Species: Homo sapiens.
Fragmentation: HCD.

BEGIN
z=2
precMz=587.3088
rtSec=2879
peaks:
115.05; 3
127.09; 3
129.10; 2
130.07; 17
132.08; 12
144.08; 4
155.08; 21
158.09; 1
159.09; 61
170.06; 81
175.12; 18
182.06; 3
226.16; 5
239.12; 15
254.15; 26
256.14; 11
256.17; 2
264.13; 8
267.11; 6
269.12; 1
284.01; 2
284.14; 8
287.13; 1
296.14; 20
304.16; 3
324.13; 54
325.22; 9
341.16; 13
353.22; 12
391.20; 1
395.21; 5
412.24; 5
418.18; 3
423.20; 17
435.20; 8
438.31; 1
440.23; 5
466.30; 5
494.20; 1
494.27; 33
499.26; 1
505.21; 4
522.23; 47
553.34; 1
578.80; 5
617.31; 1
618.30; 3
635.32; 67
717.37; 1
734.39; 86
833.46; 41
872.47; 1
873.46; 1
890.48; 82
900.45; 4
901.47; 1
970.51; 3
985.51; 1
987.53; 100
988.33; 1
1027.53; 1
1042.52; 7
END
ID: WPGVVLSMER [firm]
Modified residues: none | Chemical formula: C53H84N14O14S | Bonds covered: 9 of 9 | Protein: Prolyl 3-hydroxylase 1 (P3H1, Q32P28) | Precursor neutral mass: 1172.603 Da
What each peak is:
- internal PG-CO, 127.09
- internal PG, 155.08
- y1-NH3, 158.09
- W immonium, 159.09
- y1, 175.12
- internal PGV, 254.15
- a2, 256.14
- internal GVV, 256.17
- b2, 284.14
- y2-NH3, 287.13
- y2, 304.16
- b3, 341.16
- internal PGVV, 353.22
- a4, 412.24
- y3-NH3, 418.18
- y3, 435.20
- b4, 440.23
- internal PGVVL, 466.30
- y9²⁺, 494.27
- y4-NH3, 505.21
- y4, 522.23
- internal PGVVLS, 553.34
- precursor-NH3²⁺, 578.80
- y5-H2O, 617.31
- y5, 635.32
- y6, 734.39
- y7, 833.46
- y8-H2O, 872.47
- y8-NH3, 873.46
- y8, 890.48
- y9-NH3, 970.51
- y9, 987.53